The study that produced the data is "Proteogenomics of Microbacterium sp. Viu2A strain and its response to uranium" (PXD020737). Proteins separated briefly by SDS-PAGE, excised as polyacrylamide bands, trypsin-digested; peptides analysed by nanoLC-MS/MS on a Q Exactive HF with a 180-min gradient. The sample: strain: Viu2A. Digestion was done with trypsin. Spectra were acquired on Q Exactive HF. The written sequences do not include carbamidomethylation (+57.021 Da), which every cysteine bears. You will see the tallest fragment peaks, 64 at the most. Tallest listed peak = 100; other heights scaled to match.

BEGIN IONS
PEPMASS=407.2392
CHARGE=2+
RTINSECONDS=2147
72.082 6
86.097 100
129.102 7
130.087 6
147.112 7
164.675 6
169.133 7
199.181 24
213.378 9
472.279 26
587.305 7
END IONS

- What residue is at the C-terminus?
  K, that is, lysine.

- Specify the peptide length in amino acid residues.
  Peptide length = 7 residues.

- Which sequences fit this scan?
  ILDPVEK (prob. 99%)

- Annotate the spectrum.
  {"imm. L/I": 86.097, "y4": 472.279, "a2": 199.181, "y1-H2O": 129.102, "y1": 147.112, "y5": 587.305, "y1-NH3": 130.087, "imm. V": 72.082}

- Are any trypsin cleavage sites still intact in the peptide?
  There are none.

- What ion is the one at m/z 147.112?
  m/z 147.112 is y1: the last residue (K), charge 1+.

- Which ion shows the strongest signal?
  m/z 86.097 corresponds to imm. L/I, i.e. the immonium ion of leucine or isoleucine.